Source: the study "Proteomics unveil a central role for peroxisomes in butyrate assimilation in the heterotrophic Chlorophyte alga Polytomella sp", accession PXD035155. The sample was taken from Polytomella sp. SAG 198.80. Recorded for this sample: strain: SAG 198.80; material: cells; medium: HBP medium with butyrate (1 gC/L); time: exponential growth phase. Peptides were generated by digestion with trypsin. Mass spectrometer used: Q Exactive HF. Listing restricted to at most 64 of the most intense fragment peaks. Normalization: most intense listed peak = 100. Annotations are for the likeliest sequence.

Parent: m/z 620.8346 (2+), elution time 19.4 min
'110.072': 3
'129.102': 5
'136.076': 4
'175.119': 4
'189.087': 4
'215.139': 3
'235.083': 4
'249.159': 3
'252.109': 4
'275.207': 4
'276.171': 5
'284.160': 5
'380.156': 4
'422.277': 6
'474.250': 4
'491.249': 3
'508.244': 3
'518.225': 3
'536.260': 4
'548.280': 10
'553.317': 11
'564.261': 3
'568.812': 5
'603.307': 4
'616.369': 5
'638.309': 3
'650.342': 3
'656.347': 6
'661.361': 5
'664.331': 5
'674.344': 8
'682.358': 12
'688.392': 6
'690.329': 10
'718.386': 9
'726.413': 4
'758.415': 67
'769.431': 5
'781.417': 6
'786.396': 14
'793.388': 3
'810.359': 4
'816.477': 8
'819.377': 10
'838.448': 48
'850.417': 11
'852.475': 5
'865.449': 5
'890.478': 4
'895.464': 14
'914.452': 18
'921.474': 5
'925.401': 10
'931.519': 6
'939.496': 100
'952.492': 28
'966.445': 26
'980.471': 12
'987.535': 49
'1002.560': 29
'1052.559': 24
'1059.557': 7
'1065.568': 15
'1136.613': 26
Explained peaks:
129.102,y_1-H2O
189.087,b_2
275.207,y_2
284.160,b_3-H2O
422.277,y_3
553.317,y_4
682.358,y_5
781.417,y_6
838.448,y_7
939.496,y_8
1136.613,y_10-NH3
Shortlist: {"STITGVEMFKK": "99%"}
Mods: none | Elemental formula: C55H93N13O17S | Calculated monoisotopic mass: 1239.6533 Da | Precursor mass error: +1.1 ppm | Cleavages seen: 8 of 10 | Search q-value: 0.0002 | Order taken from the database: S1-T2